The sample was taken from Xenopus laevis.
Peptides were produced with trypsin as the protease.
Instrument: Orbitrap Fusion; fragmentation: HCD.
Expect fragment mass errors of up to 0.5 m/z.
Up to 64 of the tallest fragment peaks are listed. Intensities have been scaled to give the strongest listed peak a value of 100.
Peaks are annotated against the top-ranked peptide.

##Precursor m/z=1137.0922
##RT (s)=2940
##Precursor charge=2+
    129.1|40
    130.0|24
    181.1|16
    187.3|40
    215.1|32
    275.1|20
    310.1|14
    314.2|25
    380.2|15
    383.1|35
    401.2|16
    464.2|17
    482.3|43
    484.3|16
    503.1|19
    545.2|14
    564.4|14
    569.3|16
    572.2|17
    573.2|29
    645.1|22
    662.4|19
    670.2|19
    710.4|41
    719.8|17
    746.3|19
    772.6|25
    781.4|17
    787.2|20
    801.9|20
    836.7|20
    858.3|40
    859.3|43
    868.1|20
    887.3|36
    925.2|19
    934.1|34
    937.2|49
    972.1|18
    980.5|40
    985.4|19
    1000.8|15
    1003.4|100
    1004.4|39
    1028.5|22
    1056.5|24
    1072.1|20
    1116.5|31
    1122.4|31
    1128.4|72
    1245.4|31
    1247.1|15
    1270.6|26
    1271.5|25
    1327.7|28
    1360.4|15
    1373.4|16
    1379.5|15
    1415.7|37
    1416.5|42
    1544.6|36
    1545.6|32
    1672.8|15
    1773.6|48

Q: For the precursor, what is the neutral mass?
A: 2272.170 Da = 2 × (m/z − 1.00728).

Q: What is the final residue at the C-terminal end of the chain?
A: The residue is lysine (K).

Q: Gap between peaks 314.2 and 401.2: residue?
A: Here the gap is 87.0, a match for serine (S) with its residue mass of 87.0.

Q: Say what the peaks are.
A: y2 +KK at 275.1, y5 +EEE at 662.4, y8 +PED at 1003.4, y9 +L at 1116.5, y10 +E at 1245.4, y12 +GL at 1415.7, y13 +E at 1544.6, y13 2+ at 772.6, y14 +K at 1672.8, y14 2+ at 836.7, y15 +T at 1773.6, y16 2+ +V at 937.2, y17 2+ +S at 980.5, b2 +TL at 215.1, b3 +V at 314.2, b4 +S at 401.2, b8 at 858.3, b10 +GL at 1028.5, b12 +EL at 1270.6, y1-H2O at 129.1, y5-NH3 at 645.1, y8-H2O at 985.4, b4-H2O at 383.1, b5-H2O at 482.3, a2 at 187.3, a6 at 573.2, y15 2+ or a9 at 887.3, y8 M+1 at 1004.4, b12 M+1 at 1271.5, y13 M+1 at 1545.6

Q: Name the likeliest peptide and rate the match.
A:
1) TLVSVTKEGLELPEDEEEKK - 0.99

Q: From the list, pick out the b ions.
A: b2, b3, b4, b8, b10 and b12.